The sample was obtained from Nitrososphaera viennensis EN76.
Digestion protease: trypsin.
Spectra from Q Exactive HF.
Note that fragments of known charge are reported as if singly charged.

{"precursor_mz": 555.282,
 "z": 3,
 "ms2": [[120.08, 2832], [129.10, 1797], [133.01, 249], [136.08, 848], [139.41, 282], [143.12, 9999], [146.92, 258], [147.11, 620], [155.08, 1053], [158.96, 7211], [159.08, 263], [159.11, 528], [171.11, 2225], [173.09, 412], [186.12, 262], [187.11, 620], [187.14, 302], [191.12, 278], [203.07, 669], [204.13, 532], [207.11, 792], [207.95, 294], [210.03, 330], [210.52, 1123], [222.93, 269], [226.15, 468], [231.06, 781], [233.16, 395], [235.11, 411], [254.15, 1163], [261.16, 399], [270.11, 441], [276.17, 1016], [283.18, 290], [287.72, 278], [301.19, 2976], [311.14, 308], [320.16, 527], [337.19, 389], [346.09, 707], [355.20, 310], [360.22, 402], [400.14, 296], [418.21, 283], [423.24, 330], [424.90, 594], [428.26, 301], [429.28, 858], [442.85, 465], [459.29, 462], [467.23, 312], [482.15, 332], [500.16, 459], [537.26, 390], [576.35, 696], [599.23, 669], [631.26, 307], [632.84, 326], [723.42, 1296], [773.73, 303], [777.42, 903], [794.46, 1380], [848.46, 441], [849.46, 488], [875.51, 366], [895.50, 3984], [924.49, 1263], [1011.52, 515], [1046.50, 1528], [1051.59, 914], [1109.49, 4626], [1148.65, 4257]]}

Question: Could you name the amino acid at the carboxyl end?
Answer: The residue is lysine (K).

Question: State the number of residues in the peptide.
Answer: 16 residues in total.

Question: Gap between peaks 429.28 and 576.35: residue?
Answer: It works out to 147.07, which fits phenylalanine (F) (residue mass 147.07).

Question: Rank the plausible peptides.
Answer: GIDDDPGVTAFFKPGK
Match confidence: 0.99

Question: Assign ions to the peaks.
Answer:
120.08 F immonium
129.10 y1-H2O
143.12 a2
147.11 y1
155.08 int. PG
171.11 b2
173.09 int. TA
186.12 y2-H2O
187.11 y2-NH3
203.07 int. DD-CO
204.13 y2
226.15 int. KP
231.06 int. DD
254.15 int. PGV
270.11 int. DPG
276.17 int. FK
283.18 y3-H2O
301.19 y3
320.16 int. TAF
346.09 int. DDD
355.20 int. PGVT
423.24 int. FFK
429.28 y4
467.23 int. TAFF
576.35 y5
723.42 y6
777.42 y7-NH3
794.46 y7
895.50 y8
1051.59 y10
1148.65 y11

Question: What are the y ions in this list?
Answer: y1, y2, y3, y4, y5, y6, y7, y8, y10 and y11.

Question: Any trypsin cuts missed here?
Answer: No.

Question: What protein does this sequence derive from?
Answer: Signal recognition particle 54 kDa protein (srp54, A0A060HKW9), residues 100 to 115.

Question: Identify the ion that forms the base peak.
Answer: Peak at m/z 143.12, assigned a2: the first 2 residues (GI), charge 1+, minus CO.